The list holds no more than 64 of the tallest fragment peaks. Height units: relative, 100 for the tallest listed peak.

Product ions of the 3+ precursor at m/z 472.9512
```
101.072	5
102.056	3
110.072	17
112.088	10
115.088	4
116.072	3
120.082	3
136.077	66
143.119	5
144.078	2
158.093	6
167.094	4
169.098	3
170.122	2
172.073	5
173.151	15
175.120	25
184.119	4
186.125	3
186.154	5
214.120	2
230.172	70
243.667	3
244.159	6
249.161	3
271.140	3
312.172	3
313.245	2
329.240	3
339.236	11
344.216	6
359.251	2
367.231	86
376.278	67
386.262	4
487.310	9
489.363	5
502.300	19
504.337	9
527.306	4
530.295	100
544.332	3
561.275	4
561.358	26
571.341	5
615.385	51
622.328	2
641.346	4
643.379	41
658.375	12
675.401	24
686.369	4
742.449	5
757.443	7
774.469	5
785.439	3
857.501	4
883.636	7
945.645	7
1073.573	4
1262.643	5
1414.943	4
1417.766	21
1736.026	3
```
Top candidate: (tmt)-HYIVNGQK(tmt) (prob. 99%)
Modifications: a TMT 6/10/11-plex tag on the N-terminus and a TMT 6/10/11-plex tag on K8
Elemental formula: C59[13C]8H107N15[15N]2O16
Calculated mass: 1415.8291 Da
Error: +1.9 ppm
Share of listed intensity explained: 77%
From protein: Acyl-CoA dehydrogenase (H16_A1067, Q0KCR3)
Order not shown by the fragments: none
Fragment matches:
```
101.072	5 = Q immonium
102.056	3 = ?
110.072	17 = H immonium
112.088	10 = ?
115.088	4 = ?
116.072	3 = ?
120.082	3 = ?
136.077	66 = Y immonium
143.119	5 = ?
144.078	2 = int(NG-CO)
158.093	6 = ?
167.094	4 = ?
169.098	3 = ?
170.122	2 = ?
172.073	5 = int(NG)
173.151	15 = ?
175.120	25 = ?
184.119	4 = b1++
186.125	3 = int(VN-CO)
186.154	5 = ?
214.120	2 = int(VN)
230.172	70 = tag ion
243.667	3 = ?
244.159	6 = y2-NH3++
249.161	3 = ?
271.140	3 = int(VNG)
312.172	3 = ?
313.245	2 = ?
329.240	3 = ?
339.236	11 = a1
344.216	6 = ?
359.251	2 = y1-NH3
367.231	86 = b1
376.278	67 = y1
386.262	4 = ?
487.310	9 = y2-NH3
489.363	5 = ?
502.300	19 = a2
504.337	9 = y2
527.306	4 = ?
530.295	100 = b2
544.332	3 = y3-NH3
561.275	4 = ?
561.358	26 = y3
571.341	5 = ?
615.385	51 = a3
622.328	2 = ?
641.346	4 = ?
643.379	41 = b3
658.375	12 = y4-NH3
675.401	24 = y4
686.369	4 = ?
742.449	5 = b4
757.443	7 = y5-NH3
774.469	5 = y5
785.439	3 = ?
857.501	4 = ?
883.636	7 = ?
945.645	7 = ?
1073.573	4 = ?
1262.643	5 = ?
1414.943	4 = ?
1417.766	21 = ?
1736.026	3 = ?
```

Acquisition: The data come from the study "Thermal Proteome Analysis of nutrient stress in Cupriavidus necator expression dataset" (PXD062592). Source species: Cupriavidus necator H16. Sample conditions: strain: H16; material: cells. Digestion of the proteins employed trypsin. Instrument for these spectra: Q Exactive. Charge deconvolution was applied to those fragments whose charge was readable.